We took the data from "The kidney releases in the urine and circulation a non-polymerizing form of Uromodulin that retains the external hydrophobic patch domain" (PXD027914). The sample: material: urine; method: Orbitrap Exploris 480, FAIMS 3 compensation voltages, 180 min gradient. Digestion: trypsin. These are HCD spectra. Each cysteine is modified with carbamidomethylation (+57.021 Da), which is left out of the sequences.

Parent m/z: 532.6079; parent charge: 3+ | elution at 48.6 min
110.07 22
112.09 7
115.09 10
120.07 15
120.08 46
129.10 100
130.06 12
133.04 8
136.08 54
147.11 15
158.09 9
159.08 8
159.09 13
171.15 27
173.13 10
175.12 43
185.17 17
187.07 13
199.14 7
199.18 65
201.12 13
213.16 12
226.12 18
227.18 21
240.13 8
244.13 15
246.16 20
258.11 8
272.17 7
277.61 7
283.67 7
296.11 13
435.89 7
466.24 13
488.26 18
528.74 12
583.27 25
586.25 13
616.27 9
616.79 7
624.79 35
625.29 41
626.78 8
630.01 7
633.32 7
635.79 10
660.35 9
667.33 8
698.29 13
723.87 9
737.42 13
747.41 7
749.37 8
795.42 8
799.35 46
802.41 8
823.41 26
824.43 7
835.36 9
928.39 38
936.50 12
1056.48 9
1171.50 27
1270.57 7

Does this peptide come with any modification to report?
Negative.

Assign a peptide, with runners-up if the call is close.
LLVVDKETDNMYR
Confidence: very strong, 99%

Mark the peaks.
- 112.09: Imm-R-NH3
- 136.08: Imm-Y
- 158.09: y1-NH3
- 175.12: y1
- 199.18: a2
- 227.18: b2
- 528.74: y8 2+
- 583.27: y4
- 586.25: y9 2+
- 626.78: y10-H2O 2+
- 635.79: y10 2+
- 698.29: y5
- 799.35: y6
- 928.39: y7
- 1056.48: y8
- 1171.50: y9
- 1270.57: y10

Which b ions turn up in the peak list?
b2.

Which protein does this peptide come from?
Na(+)/H(+) exchange regulatory cofactor NHE-RF3 (PDZK1, Q5T2W1), residues 317 to 329; the same sequence is also encoded elsewhere (other genes: 1).

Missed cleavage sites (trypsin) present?
Missed after K6; count 1.